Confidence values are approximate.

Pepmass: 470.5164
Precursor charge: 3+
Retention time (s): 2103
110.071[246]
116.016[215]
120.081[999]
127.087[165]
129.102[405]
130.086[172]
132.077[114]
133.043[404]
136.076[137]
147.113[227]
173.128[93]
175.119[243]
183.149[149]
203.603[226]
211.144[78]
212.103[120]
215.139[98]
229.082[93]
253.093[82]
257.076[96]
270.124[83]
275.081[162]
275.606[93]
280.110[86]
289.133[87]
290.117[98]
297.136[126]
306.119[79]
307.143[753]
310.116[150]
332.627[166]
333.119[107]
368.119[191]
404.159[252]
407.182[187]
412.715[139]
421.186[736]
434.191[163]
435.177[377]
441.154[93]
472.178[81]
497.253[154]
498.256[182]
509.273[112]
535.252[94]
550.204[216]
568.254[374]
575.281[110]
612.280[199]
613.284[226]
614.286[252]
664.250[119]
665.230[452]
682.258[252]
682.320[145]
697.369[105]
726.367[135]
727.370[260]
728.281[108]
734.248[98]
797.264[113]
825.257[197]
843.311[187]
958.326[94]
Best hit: QWHN[Deamidated]DC[Carbamidomethyl]FNC[Carbamidomethyl]K
Est. probability: 0.99
Alternative assignments: none in contention
Formula: C59H80N18O19S2
Monoisotopic mass: 1408.5289 Da
Precursor mass error: -1.1 ppm
Intensity explained: 61%
Protein: Four and a half LIM domains protein 2 (FHL2, Q14192)
Protein positions: 243-252
Taxon: Homo sapiens
Matched peaks: 110.071 = H immonium, 120.081 = F immonium, 129.102 = y1-H2O+, 130.086 = y1-NH3+, 133.043 = C(cam) immonium, 147.113 = y1+, 253.093 = HN[Deamidated] internal, 275.081 = NC[Carbamidomethyl] internal, 275.606 = b4-NH3++, 289.133 = y2-H2O+, 290.117 = y2-NH3+, 297.136 = b2-H2O+, 307.143 = y2+, 332.627 = b5-H2O++, 333.119 = b5-NH3++, 368.119 = HN[Deamidated]D internal, 404.159 = y3-NH3+, 421.186 = y3+, 434.191 = b3-H2O+, 435.177 = b3-NH3+, 550.204 = b4-NH3+, 568.254 = y4+, 664.250 = b5-H2O+, 665.230 = b5-NH3+, 682.258 = b5+, 728.281 = y5+, 825.257 = b6-NH3+, 843.311 = y6+

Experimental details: Organism: Homo sapiens. The protease here was trypsin. The spectra were recorded with HCD fragmentation.